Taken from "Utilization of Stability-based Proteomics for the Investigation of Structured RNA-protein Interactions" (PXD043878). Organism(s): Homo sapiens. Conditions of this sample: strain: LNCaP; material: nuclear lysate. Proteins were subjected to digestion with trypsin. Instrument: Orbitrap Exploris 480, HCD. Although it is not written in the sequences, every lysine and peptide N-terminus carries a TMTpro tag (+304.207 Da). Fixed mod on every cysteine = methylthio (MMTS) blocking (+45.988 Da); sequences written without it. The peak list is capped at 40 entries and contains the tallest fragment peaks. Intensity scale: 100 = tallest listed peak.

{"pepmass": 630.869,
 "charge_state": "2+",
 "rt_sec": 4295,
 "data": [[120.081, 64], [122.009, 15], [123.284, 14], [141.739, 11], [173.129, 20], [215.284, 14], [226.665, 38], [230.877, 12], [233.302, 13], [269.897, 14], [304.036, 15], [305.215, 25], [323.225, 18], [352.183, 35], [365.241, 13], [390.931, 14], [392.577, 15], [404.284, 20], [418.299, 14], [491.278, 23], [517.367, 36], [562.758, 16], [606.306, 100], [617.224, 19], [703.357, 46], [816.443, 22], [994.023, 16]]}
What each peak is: b(2) 491.278 | b(3) 606.306 | b(4) 703.357 | b(5) 816.443 | whole tag 305.215
Proposed sequence: DADPILISL, fairly confident
Calculated mass: 1259.7298 Da
Cleavages seen: 4 of 8
From protein: Coronin-1B (CORO1B, Q9BR76)
Organism: Homo sapiens
Measured neutral mass: 1259.723 Da
Specificity: one end was not made by the enzyme